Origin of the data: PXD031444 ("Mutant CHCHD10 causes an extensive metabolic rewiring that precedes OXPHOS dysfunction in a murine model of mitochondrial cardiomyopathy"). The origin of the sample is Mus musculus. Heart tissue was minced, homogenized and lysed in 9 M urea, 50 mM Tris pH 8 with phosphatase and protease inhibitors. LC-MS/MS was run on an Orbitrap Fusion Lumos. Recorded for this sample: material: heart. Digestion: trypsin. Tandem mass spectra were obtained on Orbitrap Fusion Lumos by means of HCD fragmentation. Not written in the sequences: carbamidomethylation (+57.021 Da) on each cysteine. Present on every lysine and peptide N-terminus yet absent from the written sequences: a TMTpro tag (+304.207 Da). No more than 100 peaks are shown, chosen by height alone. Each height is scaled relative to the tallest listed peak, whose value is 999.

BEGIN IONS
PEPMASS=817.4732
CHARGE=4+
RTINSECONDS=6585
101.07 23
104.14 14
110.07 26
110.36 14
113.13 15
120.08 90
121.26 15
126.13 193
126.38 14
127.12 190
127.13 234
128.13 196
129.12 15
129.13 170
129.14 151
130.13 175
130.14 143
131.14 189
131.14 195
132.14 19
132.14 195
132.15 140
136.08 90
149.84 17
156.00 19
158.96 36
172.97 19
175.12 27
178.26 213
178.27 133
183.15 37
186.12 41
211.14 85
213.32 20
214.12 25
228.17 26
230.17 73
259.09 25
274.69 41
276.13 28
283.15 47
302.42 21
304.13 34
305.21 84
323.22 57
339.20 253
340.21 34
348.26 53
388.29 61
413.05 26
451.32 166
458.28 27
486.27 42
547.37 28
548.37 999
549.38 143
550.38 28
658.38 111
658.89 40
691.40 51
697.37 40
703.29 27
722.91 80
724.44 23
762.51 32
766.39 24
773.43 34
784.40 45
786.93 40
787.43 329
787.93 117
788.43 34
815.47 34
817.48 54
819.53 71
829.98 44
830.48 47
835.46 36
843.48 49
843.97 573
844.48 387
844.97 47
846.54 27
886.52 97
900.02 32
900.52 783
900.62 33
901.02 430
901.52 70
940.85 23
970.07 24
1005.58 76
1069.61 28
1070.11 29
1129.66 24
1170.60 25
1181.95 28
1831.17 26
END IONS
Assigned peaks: 451.32 -> y1 +K, 548.37 -> y2 +P, 274.69 -> y2++, 762.51 -> y4 +TL, 819.53 -> y5 +G, 1129.66 -> y7 +FY, 697.37 -> b3 +MFN, 784.40 -> b4 +S, 658.38 -> b6++ +VK, 722.91 -> b7++ +E, 787.43 -> b8++ +E, 843.97 -> b9++ +L, 900.52 -> b10++ +I, 1005.58 -> b12++ +PL, 1069.61 -> b13++ +Q, 766.39 -> b4-H2O, 835.46 -> b9-NH3++, 183.15 -> IP-CO internal, 211.14 -> IP internal, 259.09 -> EE internal, 276.13 -> QF internal, 339.20 -> PLQ internal, 486.27 -> PLQF internal, 691.40 -> KEE internal, 101.07 -> Imm-Q, 120.08 -> Imm-F, 136.08 -> Imm-Y, 305.21 -> cleaved tag, 126.13 -> reporter, 127.12 -> reporter, 127.13 -> reporter, 128.13 -> reporter, 129.13 -> reporter, 129.14 -> reporter, 130.13 -> reporter, 130.14 -> reporter, 131.14 -> reporter, 131.14 -> reporter, 132.14 -> reporter, 132.14 -> reporter, 132.15 -> reporter, 340.21 -> PLQ internal M+1, 549.38 -> y2 M+1, 550.38 -> y2 M+2, 658.89 -> b6++ M+1, 787.93 -> b8++ M+1, 788.43 -> b8++ M+2, 844.48 -> b9++ M+1, 844.97 -> b9++ M+2, 901.02 -> b10++ M+1, 901.52 -> b10++ M+2, 1070.11 -> b13++ M+1
Ranked matches:
- MFNSVKEELIPLQFYGTLPK	near certain
Error: +0.9 ppm
Bonds covered: 13 of 19